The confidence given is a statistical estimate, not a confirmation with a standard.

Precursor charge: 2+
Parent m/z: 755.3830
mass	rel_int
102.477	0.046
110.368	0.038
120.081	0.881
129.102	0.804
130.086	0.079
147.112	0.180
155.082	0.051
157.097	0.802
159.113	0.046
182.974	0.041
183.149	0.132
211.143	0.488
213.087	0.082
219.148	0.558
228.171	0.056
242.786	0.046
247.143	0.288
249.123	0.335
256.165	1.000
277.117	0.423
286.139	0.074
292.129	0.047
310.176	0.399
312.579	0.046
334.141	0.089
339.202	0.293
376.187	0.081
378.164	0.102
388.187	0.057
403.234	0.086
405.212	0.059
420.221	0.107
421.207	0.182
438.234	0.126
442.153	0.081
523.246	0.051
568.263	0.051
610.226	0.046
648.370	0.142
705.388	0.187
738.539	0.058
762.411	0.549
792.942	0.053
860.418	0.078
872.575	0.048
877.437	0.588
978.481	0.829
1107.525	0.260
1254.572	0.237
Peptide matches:
1) GVVFETNGGPLEYK, very high
Theoretical neutral mass: 1508.7511 Da | From protein: alcohol dehydrogenase (DASC09_039160, A0AAV5QPU9) | Location: 11-24 | Residues whose order the peaks leave open: G1-V2, N7-E12
Annotation: 120.081 is F immonium, 129.102 is a2, 130.086 is y1-NH3, 147.112 is y1, 155.082 is internal-GP, 157.097 is b2, 183.149 is internal-PL-CO, 211.143 is internal-PL, 219.148 is internal-VF-CO, 228.171 is a3, 247.143 is internal-VF, 249.123 is internal-FE-CO, 256.165 is b3, 277.117 is internal-FE, 310.176 is y2, 376.187 is internal-VFE, 378.164 is internal-FET, 403.234 is b4, 421.207 is y3-H2O, 860.418 is y8-NH3, 877.437 is y8, 978.481 is y9, 1107.525 is y10

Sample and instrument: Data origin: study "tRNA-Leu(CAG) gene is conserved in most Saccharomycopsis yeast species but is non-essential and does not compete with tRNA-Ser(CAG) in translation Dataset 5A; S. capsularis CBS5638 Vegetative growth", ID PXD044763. Sample from Saccharomycopsis capsularis. Sample conditions: strain: CBS5638; material: cells; time: 3 days (vegetative growth); medium: YPD agar. Digestion enzyme: trypsin. Instrument: Q Exactive. Charge deconvolution was applied to those fragments whose charge was readable.